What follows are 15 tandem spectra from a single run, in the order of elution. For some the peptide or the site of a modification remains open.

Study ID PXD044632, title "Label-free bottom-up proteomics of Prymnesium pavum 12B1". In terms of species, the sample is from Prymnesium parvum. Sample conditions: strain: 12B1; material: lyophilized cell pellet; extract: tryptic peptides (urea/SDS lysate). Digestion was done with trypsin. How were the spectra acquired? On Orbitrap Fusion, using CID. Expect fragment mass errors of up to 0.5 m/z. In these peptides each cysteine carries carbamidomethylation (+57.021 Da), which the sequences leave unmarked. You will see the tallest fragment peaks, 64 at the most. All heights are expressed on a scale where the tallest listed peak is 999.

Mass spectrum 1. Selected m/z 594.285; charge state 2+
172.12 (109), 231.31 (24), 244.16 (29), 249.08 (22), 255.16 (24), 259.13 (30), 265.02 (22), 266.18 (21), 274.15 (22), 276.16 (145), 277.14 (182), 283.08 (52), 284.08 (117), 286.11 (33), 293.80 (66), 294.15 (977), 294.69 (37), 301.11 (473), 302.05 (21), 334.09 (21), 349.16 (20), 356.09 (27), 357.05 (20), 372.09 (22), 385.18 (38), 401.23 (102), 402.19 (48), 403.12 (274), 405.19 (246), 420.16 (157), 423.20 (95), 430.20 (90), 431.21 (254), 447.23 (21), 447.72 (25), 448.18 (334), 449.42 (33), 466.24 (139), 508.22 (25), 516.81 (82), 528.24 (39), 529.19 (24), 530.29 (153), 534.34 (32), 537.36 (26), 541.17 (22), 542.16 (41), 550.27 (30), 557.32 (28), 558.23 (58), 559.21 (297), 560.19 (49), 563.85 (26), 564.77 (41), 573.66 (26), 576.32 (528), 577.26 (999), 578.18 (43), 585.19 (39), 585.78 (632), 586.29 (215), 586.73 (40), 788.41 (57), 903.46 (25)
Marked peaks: -
Match: unknown

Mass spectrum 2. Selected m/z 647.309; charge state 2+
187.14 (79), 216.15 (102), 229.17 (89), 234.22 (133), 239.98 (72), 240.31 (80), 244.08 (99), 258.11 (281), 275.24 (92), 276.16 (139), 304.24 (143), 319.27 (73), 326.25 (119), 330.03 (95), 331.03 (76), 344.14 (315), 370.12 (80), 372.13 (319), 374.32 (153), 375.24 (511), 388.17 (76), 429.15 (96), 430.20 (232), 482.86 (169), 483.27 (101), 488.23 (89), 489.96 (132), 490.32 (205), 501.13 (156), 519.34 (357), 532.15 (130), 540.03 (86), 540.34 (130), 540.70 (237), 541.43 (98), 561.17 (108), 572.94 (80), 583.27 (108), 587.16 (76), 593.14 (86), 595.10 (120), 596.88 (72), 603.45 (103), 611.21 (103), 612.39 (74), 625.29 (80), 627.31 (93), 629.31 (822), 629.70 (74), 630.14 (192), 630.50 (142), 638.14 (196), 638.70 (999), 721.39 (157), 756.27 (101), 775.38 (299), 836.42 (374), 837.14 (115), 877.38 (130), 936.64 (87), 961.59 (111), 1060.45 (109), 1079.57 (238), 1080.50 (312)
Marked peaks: 234.22 = y2 +SK, 519.34 = y5 +GEV, 721.39 = y7 +SD, 836.42 = y8 +D, 482.86 = y9++ +K, 1079.57 = y10 +D, 540.34 = y10++, 596.88 = y11++ +L, 775.38 = b7, 388.17 = b7++, 961.59 = b9 +GE, 1060.45 = b10 +V, 216.15 = y2-H2O, 187.14 = a2, 638.70 = precursor-H2O++
Match: TLDKDSDGEVSK [99%]
Residues the ladder does not order: S6-D7, G8-E9, S11-K12

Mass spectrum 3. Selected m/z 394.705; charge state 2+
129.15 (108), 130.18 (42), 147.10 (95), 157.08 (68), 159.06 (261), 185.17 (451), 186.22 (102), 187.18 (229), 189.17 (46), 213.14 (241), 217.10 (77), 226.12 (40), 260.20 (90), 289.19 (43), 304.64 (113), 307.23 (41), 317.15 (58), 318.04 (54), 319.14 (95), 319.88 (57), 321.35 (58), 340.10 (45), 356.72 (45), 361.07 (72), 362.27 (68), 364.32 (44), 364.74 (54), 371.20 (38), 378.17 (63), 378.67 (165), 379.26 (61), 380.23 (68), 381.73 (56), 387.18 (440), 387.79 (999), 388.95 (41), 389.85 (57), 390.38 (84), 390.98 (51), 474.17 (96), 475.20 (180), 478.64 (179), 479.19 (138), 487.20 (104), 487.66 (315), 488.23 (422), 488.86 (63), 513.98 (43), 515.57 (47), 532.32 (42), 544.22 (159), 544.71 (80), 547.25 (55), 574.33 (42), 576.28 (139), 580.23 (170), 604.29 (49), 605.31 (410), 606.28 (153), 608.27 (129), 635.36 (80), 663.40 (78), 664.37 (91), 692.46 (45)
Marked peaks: -
Match: not identified

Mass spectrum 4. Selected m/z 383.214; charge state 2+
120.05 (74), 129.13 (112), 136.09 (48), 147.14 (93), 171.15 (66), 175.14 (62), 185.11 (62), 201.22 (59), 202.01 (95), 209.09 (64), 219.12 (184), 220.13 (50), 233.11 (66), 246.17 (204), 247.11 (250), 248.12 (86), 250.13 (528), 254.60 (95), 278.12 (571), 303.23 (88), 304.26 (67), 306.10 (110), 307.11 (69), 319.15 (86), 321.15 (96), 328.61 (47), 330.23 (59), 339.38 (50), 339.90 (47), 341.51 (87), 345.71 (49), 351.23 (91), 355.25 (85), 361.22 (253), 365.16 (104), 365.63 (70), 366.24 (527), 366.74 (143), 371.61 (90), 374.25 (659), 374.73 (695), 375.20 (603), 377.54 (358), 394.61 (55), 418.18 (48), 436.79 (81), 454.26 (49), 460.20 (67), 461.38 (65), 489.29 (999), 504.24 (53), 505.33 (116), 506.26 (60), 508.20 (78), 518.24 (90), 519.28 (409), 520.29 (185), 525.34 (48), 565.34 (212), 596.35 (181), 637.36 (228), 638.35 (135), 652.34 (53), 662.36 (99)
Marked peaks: -
Match: no confident match

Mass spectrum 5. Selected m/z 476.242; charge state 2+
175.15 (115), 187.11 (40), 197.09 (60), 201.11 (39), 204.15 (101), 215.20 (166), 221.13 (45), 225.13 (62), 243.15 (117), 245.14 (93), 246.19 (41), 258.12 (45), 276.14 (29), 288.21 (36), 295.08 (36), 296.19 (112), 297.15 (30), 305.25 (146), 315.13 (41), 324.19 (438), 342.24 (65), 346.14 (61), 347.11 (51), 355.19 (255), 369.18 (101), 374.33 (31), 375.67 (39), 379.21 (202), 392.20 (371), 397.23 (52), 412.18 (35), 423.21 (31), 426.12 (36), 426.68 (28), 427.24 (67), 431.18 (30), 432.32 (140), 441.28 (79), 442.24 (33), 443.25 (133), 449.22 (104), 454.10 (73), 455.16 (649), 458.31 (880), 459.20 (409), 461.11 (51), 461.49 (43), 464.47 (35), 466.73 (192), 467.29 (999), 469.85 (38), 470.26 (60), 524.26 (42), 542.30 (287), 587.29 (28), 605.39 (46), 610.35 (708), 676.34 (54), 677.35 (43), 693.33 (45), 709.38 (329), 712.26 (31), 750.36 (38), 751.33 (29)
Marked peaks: 204.15 = y2 +GK, 305.25 = y3 +T, 392.20 = y4 +S, 610.35 = y6 +MS, 709.38 = y7 +V, 355.19 = y7++, 243.15 = b2 +EI, 342.24 = b3 +V, 187.11 = y2-NH3, 288.21 = y3-NH3, 225.13 = b2-H2O, 324.19 = b3-H2O, 455.16 = b4-H2O, 542.30 = b5-H2O, 215.20 = a2, 467.29 = precursor-H2O++
Match: EIVMSSTGK [80%]; other [20%]

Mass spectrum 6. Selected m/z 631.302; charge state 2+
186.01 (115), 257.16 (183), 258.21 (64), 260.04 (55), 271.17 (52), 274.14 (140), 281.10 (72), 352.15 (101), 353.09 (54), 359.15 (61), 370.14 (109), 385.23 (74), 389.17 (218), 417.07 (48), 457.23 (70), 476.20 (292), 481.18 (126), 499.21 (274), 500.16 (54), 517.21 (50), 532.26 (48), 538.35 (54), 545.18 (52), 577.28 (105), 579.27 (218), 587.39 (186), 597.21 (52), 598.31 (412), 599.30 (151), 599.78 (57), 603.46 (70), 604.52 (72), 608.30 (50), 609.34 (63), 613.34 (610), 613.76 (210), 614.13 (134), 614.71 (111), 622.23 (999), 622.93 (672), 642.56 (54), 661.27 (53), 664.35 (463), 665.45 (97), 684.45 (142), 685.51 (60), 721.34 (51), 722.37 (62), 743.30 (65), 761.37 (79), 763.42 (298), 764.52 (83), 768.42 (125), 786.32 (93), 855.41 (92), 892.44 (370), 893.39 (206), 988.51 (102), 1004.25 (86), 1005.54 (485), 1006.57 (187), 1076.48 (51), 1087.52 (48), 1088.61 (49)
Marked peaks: -
Match: not identified

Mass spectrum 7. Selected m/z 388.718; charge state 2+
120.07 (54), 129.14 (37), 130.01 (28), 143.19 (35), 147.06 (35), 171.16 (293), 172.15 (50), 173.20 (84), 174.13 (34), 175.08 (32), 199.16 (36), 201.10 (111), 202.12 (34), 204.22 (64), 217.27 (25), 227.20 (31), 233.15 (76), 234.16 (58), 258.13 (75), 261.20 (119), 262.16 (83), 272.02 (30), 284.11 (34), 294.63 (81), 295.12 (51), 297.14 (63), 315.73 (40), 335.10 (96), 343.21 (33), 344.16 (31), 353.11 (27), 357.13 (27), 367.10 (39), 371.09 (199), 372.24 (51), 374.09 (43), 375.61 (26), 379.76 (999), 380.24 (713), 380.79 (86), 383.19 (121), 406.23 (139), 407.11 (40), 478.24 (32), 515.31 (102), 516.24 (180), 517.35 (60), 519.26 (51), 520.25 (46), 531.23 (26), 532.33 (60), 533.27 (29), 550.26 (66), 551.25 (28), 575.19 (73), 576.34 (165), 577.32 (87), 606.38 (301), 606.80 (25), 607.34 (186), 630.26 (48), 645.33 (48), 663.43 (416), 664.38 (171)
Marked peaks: 147.06 = y1 +K, 204.22 = y2 +G, 335.10 = y3 +M, 406.23 = y4 +A, 519.26 = y5 +L, 606.38 = y6 +S, 663.43 = y7 +G, 171.16 = b2 +IG, 258.13 = b3 +S, 371.09 = b4 +L, 630.26 = b7 +AMG, 129.14 = y1-H2O, 294.63 = y6-H2O++, 645.33 = y7-H2O, 143.19 = a2, 379.76 = precursor-H2O++, 372.24 = b4 iso1, 407.11 = y4 iso1, 664.38 = y7 iso1
Match: IGSLAMGK [98%]
Residues the ladder does not order: none

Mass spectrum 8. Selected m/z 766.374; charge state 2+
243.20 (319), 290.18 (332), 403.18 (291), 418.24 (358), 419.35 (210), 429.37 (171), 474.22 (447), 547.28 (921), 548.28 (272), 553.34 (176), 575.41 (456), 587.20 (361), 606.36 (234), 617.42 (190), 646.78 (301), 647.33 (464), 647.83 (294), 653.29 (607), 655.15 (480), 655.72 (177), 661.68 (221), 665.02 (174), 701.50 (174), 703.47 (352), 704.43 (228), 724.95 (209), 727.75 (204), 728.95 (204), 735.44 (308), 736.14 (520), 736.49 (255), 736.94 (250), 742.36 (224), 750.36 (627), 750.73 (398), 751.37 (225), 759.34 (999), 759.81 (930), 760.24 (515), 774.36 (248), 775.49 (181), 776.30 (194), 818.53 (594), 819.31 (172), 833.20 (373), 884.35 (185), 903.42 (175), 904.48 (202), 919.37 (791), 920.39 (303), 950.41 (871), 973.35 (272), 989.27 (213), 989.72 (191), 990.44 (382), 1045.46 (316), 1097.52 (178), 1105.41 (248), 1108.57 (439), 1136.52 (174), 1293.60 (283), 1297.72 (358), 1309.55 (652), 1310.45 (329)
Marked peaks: -
Match: unassigned

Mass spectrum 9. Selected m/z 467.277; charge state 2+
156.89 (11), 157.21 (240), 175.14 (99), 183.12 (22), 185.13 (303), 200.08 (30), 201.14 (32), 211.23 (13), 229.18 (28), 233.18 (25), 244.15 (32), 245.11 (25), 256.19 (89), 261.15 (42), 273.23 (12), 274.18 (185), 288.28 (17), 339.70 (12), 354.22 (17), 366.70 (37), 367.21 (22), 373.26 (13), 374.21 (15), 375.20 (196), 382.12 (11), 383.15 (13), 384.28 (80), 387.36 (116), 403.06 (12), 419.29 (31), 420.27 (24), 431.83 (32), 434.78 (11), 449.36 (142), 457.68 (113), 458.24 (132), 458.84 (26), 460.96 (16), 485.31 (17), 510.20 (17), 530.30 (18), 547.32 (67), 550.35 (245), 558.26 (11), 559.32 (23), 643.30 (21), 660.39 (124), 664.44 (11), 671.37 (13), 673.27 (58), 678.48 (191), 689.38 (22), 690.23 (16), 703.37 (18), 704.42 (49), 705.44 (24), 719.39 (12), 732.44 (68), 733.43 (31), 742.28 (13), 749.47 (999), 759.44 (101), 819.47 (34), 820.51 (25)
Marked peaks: 175.14 = y1 +R, 274.18 = y2 +V, 387.36 = y3 +L, 678.48 = y5 +YK, 749.47 = y6 +A, 375.20 = y6++, 185.13 = b2 +SP, 256.19 = b3 +A, 419.29 = b4 +Y, 547.32 = b5 +K, 660.39 = b6 +L, 759.44 = b7 +V, 732.44 = y6-NH3, 643.30 = b6-NH3, 157.21 = a2 or y1-H2O, 458.24 = precursor-H2O++, 733.43 = y6-NH3 iso1
Match: SPAYKLVR [40%]; AALQYLVR [40%]; other [20%]
The evidence is split between these peptides.

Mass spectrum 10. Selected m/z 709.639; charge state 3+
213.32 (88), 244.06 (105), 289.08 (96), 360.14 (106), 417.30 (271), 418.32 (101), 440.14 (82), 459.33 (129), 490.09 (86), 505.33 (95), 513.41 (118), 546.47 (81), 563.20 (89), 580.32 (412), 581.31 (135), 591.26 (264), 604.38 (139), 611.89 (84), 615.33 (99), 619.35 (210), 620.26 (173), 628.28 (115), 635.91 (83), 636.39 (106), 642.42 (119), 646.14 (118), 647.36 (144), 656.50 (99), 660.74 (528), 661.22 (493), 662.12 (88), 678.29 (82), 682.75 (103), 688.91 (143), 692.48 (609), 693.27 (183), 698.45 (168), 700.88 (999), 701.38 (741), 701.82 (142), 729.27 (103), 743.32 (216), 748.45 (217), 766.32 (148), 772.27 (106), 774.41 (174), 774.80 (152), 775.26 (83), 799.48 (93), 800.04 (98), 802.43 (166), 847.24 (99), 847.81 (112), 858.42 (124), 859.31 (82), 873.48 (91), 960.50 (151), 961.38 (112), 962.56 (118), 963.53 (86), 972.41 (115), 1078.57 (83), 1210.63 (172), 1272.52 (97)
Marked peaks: 289.08 = y2 +NR, 360.14 = y3 +A, 417.30 = y4 +G, 580.32 = y5 +Y, 743.32 = y6 +Y, 858.42 = y7 +D, 972.41 = y8 +N, 692.48 = b12++, 774.41 = b13++ +Y, 418.32 = y4 iso1, 581.31 = y5 iso1, 859.31 = y7 iso1
Match: NNEYHIPADTNDYYGANR [90%]
Residues the ladder does not order: N1-T10, N17-R18

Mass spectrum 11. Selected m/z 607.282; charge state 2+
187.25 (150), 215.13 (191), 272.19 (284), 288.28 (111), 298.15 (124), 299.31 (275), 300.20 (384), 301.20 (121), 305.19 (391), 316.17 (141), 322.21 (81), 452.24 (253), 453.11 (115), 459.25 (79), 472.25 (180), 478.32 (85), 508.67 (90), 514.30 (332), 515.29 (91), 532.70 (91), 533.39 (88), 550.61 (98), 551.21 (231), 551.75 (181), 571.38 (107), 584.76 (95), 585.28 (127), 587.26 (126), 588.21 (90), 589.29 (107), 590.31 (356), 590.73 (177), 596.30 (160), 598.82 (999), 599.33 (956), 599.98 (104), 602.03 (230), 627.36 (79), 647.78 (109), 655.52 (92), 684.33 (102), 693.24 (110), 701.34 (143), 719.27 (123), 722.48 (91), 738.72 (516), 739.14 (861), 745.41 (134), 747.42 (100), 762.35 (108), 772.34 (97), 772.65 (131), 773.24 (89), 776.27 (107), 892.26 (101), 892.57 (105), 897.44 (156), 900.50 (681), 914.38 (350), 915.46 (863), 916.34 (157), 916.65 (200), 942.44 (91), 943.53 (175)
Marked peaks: -
Match: none found

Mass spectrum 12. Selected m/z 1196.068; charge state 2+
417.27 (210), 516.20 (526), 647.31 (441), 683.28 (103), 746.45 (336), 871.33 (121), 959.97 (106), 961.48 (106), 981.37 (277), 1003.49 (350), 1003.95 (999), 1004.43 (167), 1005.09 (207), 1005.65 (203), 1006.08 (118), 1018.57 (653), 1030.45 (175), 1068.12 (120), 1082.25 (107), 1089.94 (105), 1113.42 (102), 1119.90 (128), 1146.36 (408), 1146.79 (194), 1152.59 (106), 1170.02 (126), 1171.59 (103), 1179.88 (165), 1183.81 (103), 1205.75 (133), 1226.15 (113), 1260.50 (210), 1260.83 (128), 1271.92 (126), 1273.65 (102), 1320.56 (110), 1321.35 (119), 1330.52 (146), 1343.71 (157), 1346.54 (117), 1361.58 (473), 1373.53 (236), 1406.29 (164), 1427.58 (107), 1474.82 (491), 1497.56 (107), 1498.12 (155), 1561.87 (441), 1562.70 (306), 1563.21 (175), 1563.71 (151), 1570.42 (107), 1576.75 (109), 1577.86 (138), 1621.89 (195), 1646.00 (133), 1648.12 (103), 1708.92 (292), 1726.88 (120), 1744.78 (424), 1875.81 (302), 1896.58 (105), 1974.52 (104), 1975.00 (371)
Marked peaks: -
Match: not identified

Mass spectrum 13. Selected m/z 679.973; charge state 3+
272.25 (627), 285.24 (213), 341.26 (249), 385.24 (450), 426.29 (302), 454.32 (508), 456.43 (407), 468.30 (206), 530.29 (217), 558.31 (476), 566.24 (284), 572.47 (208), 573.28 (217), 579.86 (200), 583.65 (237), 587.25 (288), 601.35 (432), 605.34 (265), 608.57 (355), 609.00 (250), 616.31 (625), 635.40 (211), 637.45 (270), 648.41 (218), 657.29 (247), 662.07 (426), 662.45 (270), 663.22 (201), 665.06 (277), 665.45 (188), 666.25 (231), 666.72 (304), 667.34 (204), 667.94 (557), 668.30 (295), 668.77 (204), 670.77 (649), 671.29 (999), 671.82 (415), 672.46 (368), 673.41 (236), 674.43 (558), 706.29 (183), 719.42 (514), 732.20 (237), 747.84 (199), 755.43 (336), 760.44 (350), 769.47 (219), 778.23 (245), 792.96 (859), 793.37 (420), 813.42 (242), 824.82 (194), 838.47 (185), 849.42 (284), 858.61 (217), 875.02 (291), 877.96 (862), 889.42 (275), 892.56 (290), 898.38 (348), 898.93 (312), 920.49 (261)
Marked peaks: 272.25 = y2 +PR, 385.24 = y3 +L, 456.43 = y4 +A, 616.31 = y5 +C, 760.44 = y7 +GS, 666.72 = y12++, 732.20 = y13++ +M, 824.82 = y15++ +DA, 898.38 = y16++ +F, 778.23 = b7, 668.30 = b12++
Match: ELFDAMAHTFDGSCALPR [99%]
Residues the ladder does not order: E1-L2, D4-A5, H8-D11, P17-R18

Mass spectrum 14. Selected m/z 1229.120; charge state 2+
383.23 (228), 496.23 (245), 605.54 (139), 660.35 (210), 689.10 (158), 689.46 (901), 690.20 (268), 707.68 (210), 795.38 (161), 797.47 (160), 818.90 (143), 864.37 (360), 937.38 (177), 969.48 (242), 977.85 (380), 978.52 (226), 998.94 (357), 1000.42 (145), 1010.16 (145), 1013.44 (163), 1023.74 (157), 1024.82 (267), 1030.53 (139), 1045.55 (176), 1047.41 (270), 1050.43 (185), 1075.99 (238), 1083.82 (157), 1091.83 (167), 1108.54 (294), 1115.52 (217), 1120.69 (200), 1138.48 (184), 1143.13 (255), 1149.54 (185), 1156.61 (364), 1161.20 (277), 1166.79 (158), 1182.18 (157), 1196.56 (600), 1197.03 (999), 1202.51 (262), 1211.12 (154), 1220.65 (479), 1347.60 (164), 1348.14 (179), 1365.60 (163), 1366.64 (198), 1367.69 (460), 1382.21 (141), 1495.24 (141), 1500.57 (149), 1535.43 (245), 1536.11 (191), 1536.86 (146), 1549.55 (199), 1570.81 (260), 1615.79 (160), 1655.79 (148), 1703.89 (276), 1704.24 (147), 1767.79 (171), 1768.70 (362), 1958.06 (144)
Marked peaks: -
Match: no reliable match

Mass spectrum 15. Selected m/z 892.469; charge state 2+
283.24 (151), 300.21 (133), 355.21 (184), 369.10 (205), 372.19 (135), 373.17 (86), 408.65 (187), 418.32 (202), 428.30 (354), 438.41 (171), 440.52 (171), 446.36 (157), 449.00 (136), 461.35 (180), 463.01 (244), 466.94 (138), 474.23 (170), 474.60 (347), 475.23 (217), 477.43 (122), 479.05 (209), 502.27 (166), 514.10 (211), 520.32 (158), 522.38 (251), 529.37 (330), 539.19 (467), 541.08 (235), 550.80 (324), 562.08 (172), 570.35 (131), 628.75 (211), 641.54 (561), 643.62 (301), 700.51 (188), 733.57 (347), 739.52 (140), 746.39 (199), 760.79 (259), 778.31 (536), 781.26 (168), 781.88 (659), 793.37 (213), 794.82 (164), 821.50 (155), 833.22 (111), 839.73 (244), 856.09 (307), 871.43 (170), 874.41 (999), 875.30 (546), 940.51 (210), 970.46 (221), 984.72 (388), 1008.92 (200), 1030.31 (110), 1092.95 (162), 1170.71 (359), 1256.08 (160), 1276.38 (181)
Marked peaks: -
Match: none found